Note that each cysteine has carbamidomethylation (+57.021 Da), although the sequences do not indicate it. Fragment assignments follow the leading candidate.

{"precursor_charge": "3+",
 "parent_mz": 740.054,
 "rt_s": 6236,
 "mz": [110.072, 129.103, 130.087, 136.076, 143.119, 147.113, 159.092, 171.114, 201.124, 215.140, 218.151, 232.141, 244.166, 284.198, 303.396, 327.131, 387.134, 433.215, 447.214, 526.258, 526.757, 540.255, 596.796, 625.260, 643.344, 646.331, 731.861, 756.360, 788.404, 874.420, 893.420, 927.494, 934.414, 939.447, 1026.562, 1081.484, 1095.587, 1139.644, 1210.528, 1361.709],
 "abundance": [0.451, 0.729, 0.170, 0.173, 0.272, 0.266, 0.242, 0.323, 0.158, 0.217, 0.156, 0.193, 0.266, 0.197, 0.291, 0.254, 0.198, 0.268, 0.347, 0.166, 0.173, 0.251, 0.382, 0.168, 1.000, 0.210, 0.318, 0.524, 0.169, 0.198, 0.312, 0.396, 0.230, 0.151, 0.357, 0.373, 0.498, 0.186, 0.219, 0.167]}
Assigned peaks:
147.113	y1 +K
218.151	y2 +A
643.344	y7
927.494	y10 +GNI
1026.562	y11 +V
1139.644	y12 +L
756.360	b5
893.420	b6 +H
447.214	b6^2
540.255	b7^2 +W
596.796	b8^2 +L
646.331	b9^2 +V
731.861	b11^2 +GN
788.404	b12^2 +I
129.103	y1-H2O
130.087	y1-NH3
201.124	y2-NH3
143.119	internal-VA-CO
171.114	internal-VA
327.131	internal-PGGD
110.072	imm(H)
159.092	imm(W)
Best match: FREWHHWLVGNIPGGDVAK (firm)
Chemical formula: C104H148N30O25 | Intensity explained: 64% | Bonds covered: 9 of 18 | Species: Drosophila melanogaster

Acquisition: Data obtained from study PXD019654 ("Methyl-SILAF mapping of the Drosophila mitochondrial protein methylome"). Organism: Drosophila melanogaster. Digestion of the proteins employed trypsin. Peptides were fragmented with HCD.